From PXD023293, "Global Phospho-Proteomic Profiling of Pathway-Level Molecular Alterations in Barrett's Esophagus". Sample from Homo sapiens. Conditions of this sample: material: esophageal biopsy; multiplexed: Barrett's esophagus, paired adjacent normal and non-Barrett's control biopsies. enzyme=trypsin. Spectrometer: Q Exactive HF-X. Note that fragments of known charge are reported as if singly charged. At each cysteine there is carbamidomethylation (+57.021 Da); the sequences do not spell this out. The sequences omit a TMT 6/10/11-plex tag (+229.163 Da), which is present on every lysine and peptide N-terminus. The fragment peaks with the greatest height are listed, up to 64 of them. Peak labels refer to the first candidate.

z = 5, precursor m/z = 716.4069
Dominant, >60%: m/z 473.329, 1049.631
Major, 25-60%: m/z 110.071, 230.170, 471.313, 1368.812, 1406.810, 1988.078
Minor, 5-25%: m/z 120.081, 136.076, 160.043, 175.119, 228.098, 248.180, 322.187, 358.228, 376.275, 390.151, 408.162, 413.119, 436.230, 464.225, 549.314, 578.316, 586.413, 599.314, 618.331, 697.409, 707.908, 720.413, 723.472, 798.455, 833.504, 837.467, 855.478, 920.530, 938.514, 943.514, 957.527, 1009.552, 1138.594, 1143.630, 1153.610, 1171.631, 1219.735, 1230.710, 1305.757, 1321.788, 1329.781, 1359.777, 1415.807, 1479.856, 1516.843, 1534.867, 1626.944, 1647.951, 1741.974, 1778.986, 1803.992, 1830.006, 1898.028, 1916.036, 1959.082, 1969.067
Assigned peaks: y1+ 376.28, y2+ 473.33, y3+ 586.41, y4+ 723.47, y8+ 1049.63, y10+ 1219.74, b1+ 358.23, b2+ 471.31, b4+ 697.41, b5+ 798.46, b6+ 855.48, b11+ 1626.94, b12+ 1741.97, b14+ 1916.04, b6-H2O+ 837.47, b7-H2O+ 938.51, b8-H2O+ 1009.55, b9-H2O+ 1138.59, b14-H2O+ 1898.03, b15-H2O+ 1969.07, b19-NH3++ 1171.63, int(AHL) 322.19, int(PASAH) 464.23, imm(H) 110.07, intact tag 230.17
Best hit: QLPETGTAELKDSSALASTGIPASAHLPK
Confidence: 99%
Modifications: only the fixed ones
Molecular formula: C149[13C]12H268N37[15N]3O50
Error: +0.3 ppm
Bonds covered: 14 of 28
Taxon: Homo sapiens
Precursor neutral mass: 3576.998 Da
Stretches of unproven order: P3-E4, T7-K11, A15-T19, G20-I21, P22-A25